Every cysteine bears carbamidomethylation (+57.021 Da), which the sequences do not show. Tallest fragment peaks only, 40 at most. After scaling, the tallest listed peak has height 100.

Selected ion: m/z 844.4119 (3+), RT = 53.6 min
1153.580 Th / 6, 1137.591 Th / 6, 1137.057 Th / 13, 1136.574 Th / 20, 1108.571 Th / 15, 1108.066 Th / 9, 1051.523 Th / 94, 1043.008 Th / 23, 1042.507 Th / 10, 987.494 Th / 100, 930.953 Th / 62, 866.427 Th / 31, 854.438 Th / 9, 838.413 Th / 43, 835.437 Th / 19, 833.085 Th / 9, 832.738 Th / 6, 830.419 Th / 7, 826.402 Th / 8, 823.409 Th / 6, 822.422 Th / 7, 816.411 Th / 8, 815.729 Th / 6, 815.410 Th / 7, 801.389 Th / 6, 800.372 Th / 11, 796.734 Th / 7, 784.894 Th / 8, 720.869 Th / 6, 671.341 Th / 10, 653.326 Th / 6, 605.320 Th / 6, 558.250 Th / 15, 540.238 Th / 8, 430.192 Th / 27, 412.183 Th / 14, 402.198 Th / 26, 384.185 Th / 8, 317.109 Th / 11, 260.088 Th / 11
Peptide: SGDGLQLEYEMVLTNGKSFWTR
How sure: 0.90
PTMs: none | Molecular formula: C112H171N29O36S | Monoisotopic mass: 2530.2162 Da | Residues the ladder does not order: S1-D3, E10-V12, L13-R22
Interpreted peaks:
605.32 y10^2+
784.89 y13^2+
866.43 y14^2+
930.95 y15^2+
987.49 y16^2+
1051.52 y17^2+
1108.07 y18^2+
1136.57 y19^2+
260.09 b3
317.11 b4
430.19 b5
558.25 b6
671.34 b7
800.37 b8
1042.51 y17-H2O^2+
1043.01 y17-NH3^2+
412.18 b5-H2O
540.24 b6-H2O
653.33 b7-H2O
402.20 a5
838.41 precursor-H2O^3+
1108.57 y18^2+ M+1

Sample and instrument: Conditions of this sample: run type: standard. Fragmentation used: HCD. Origin: chemical peptide synthesis.